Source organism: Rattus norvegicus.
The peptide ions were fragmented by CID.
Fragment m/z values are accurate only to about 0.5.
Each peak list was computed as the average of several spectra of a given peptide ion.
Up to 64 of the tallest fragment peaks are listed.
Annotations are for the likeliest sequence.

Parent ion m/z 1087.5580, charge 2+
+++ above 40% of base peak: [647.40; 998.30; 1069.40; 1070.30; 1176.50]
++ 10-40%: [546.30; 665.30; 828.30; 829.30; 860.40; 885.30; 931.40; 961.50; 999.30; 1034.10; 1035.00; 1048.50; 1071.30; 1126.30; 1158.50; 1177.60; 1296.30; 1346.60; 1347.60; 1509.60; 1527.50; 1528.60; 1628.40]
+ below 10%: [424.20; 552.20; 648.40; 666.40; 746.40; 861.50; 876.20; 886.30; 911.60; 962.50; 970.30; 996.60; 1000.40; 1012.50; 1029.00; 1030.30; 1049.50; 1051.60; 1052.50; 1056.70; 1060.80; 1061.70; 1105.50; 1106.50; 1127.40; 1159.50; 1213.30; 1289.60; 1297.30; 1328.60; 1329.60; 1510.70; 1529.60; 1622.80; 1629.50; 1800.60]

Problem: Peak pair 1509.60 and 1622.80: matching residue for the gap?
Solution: The difference is 113.20, which corresponds to leucine or isoleucine (L/I), residue mass 113.08.

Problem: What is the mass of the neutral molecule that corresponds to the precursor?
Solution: 2173.101 Da, found by subtracting 1.00728 from the m/z and multiplying the difference by 2.

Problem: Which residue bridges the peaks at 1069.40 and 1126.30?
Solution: Between the peaks lies a gap of 56.90, matching glycine (G), for which the residue mass is 57.02.

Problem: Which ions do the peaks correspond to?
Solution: 546.30 is y5, 647.40 is y6 +T, 746.40 is y7 +V, 860.40 is y8 +N, 961.50 is y9 +T, 1048.50 is y10 +S, 1105.50 is y11 +G, 1176.50 is y12 +A, 1289.60 is y13 +I, 1346.60 is y14 +G, 1509.60 is y15 +Y, 1622.80 is y16 +L, 876.20 is y17 2+ +Q, 911.60 is y18 2+ +A, 996.60 is y20 2+ +GI, 424.20 is b5, 552.20 is b6 +Q, 665.30 is b7 +L, 828.30 is b8 +Y, 885.30 is b9 +G, 998.30 is b10 +I, 1069.40 is b11 +A, 1126.30 is b12 +G, 1213.30 is b13 +S, 1527.50 is b16 +TNV, 1800.60 is b19 +TGD, 1030.30 is y10-H2O, 1158.50 is y12-H2O, 1328.60 is y14-H2O, 1051.60 is b11-H2O, 1052.50 is b11-NH3, 970.30 is a10, 648.40 is y6 isotope, 666.40 is b7 isotope, 829.30 is b8 isotope, 861.50 is y8 isotope, 886.30 is b9 isotope, 962.50 is y9 isotope, 999.30 is b10 isotope, 1049.50 is y10 isotope, 1070.30 is b11 isotope, 1106.50 is y11 isotope, 1127.40 is b12 isotope, 1177.60 is y12 isotope, 1347.60 is y14 isotope, 1528.60 is b16 isotope

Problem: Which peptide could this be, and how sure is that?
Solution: Q[Gln->pyro-Glu]AGIAQLYGIAGSTNVTGDQVK
Est. probability: 99%

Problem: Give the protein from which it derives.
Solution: Fructose-1,6-bisphosphatase 1 (Fbp1, P19112), residues 51 to 72.

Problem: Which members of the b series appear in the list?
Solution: b5, b6, b7, b8, b9, b10, b11, b12, b13, b16 and b19.

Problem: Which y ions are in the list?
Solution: y5, y6, y7, y8, y9, y10, y11, y12, y13, y14, y15, y16, y17, y18 and y20.

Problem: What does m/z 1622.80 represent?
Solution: The ion y16 gives the peak at m/z 1622.80; it corresponds to the last 16 residues (LYGIAGSTNVTGDQVK), charge 1+.